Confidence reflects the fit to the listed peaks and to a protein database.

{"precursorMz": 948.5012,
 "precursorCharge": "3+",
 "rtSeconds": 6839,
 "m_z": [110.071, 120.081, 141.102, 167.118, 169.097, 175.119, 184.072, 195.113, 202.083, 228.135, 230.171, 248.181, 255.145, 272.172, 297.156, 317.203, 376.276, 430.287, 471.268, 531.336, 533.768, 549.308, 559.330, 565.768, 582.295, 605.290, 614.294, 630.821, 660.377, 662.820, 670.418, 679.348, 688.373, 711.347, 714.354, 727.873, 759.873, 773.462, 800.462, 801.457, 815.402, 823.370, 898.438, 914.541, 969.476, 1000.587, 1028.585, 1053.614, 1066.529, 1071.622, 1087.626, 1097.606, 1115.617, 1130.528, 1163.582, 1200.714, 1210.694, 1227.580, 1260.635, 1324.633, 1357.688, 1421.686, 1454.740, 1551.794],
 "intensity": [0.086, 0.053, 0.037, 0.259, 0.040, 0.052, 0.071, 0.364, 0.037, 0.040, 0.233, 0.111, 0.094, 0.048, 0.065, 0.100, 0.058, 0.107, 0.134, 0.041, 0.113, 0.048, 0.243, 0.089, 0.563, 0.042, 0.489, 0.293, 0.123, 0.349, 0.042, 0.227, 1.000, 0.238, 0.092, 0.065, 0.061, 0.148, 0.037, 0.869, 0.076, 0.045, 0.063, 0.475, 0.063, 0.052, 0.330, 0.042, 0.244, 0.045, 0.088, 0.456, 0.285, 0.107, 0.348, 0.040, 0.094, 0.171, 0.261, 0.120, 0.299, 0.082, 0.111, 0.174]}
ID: (+229.16)-SLEEILNSIPPPPPPAM(+15.99)TNEAGAPR [99%]
Elemental formula: C122[13C]4H204N31[15N]O40S
Calculated monoisotopic mass: 2842.4738 Da
Matched intensity: 95%
Taxon: Homo sapiens
Neutral mass: 2842.482 Da
Residues the ladder does not order: I9-P10, P15-M17, N19-E20, A21-A23
What each peak is: {"b4": 688.373, "b5": 801.457, "y6-H2O": 582.295, "y12++": 614.294, "b6": 914.541, "b8-H2O": 1097.606, "int(PP)": 195.113, "y13++": 662.820, "y12-CH4SO": 1163.582, "b7": 1028.585, "y14-CH4SO": 1357.688, "y13-CH4SO++": 630.821, "b8": 1115.617, "y13-CH4SO": 1260.635, "int(PP-CO)": 167.118, "y11-CH4SO": 1066.529, "b3": 559.330, "y14++": 711.347, "tag ion": 230.171, "y14-CH4SO++": 679.348, "y16-CH4SO": 1551.794, "y12": 1227.580, "a5": 773.462, "y5": 471.268, "a4": 660.377, "y13": 1324.633, "y11-CH4SO++": 533.768, "y15-CH4SO": 1454.740, "y11": 1130.528, "b2": 430.287, "b1": 317.203, "b9-H2O": 1210.694, "y2-NH3": 255.145, "y7": 714.354, "y11++": 565.768, "a8": 1087.626, "y14": 1421.686, "y8": 815.402, "int(NS-H2O)": 184.072, "y15-CH4SO++": 727.873, "int(AGAP)": 297.156, "y10-CH4SO": 969.476, "y9-CH4SO": 898.438, "y15++": 759.873, "y1": 175.119, "a7": 1000.587, "y2": 272.172, "y12-H2O++": 605.290, "a3": 531.336, "int(PA)": 169.097, "int(LN)": 228.135, "int(NS)": 202.083, "int(PA-CO)": 141.102}

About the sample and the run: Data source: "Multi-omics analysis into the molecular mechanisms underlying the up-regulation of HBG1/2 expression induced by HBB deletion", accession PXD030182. The sample was sourced from Homo sapiens. Experimental condition: strain: HUDEP2; material: cells; mixed conditions: wild type and HBB knockout. Proteolysis was carried out with trypsin. Fragment spectra were generated by HCD and measured on LTQ Orbitrap.